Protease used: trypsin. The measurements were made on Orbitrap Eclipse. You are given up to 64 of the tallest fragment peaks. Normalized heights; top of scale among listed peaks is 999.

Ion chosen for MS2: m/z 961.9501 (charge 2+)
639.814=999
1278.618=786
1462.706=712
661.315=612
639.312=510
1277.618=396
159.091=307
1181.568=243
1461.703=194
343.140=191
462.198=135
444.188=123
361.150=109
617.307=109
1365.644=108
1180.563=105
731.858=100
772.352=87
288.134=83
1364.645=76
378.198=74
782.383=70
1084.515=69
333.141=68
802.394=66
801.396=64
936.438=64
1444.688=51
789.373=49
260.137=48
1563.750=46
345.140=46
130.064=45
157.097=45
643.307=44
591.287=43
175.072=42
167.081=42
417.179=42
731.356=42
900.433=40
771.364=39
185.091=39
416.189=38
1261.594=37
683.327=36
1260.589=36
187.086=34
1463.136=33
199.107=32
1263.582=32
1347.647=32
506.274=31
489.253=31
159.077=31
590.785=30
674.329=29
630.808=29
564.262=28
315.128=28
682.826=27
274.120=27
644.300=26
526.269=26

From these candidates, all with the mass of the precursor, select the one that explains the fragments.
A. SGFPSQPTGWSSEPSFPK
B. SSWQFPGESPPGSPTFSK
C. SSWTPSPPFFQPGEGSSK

C (SSWTPSPPFFQPGEGSSK).

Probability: 99%
Fragment matches: y4 at 378.198; y6 +GE at 564.262; y7 +P at 661.315; y8 +Q at 789.373; y9 +F at 936.438; y11 +PF at 1180.563; y11^2+ at 590.785; y12 +P at 1277.618; y12^2+ at 639.312; y13 +S at 1364.645; y13^2+ at 682.826; y14 +P at 1461.703; y14^2+ at 731.356; b2 +SS at 175.072; b3 +W at 361.150; b4 +T at 462.198; y7-H2O at 643.307; y8-H2O at 771.364; y8-NH3 at 772.352; y12-NH3 at 1260.589; b3-H2O at 343.140; b4-H2O at 444.188; int PS-CO at 157.097; int PS-H2O at 167.081; int PS at 185.091; int TP at 199.107; int WT-CO at 260.137; int SW at 274.120; int WT at 288.134; int PPFF at 489.253; int PSPPF at 526.269; int PPFFQ at 617.307; int PFFQPG at 674.329; Imm-W at 159.091; y11^2+ isotope at 591.287; y13^2+ isotope at 683.327; y12-NH3 isotope at 1261.594; y13 isotope at 1365.644